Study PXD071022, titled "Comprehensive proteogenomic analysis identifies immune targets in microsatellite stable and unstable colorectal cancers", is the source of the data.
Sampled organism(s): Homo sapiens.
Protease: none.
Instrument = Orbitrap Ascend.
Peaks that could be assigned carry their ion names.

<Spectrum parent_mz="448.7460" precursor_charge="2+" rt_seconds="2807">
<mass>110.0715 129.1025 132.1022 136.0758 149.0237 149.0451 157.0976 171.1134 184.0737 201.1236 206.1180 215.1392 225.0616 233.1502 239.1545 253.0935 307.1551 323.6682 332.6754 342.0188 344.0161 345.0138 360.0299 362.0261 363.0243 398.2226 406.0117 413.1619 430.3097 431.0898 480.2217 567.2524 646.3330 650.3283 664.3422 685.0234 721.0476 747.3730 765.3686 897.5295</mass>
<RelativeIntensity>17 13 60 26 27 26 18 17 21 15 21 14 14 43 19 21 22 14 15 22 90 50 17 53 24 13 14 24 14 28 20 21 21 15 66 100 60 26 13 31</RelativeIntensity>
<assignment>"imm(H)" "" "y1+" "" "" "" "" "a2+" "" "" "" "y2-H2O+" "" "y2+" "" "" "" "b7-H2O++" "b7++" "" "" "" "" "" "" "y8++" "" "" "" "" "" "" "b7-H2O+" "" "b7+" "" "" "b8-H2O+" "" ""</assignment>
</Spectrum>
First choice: TPSHLGATL - 90%
Modifications: none
Formula: C39H65N11O13
Explained intensity: 27%
Bond coverage: 3 of 8